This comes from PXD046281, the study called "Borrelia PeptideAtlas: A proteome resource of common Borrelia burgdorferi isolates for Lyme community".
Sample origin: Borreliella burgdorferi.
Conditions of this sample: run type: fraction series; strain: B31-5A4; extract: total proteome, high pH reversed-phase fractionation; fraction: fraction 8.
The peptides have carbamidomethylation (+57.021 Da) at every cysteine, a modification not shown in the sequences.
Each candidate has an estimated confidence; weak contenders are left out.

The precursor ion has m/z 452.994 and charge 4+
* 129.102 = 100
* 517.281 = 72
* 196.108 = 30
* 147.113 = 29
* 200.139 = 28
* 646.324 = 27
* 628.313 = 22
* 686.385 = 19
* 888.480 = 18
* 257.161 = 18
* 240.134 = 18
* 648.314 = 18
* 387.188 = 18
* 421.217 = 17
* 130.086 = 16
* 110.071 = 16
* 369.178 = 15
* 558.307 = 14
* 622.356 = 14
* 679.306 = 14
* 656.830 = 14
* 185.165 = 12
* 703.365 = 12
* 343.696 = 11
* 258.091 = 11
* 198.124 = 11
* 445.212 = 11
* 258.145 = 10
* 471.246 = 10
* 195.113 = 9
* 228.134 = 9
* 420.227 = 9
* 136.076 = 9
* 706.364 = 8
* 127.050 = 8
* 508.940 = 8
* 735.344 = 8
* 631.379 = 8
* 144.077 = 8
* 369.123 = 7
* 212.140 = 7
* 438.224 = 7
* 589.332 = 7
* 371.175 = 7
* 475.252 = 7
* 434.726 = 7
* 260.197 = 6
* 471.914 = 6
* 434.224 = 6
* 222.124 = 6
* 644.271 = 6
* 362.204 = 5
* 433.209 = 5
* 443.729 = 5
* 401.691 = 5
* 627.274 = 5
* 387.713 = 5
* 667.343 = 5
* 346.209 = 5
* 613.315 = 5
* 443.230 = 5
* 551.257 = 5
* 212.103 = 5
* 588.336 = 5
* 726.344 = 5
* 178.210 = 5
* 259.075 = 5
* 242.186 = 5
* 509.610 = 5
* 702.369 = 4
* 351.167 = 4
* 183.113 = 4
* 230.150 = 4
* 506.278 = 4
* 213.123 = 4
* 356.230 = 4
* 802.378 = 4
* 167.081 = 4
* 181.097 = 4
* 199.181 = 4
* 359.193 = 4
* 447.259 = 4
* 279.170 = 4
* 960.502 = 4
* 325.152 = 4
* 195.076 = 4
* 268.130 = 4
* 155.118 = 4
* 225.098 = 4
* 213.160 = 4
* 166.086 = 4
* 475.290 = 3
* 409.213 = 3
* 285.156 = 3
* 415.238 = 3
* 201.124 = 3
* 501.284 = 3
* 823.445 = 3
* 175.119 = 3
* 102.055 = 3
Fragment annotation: none
Suggested sequence: unassigned
Measured neutral mass: 1807.947 Da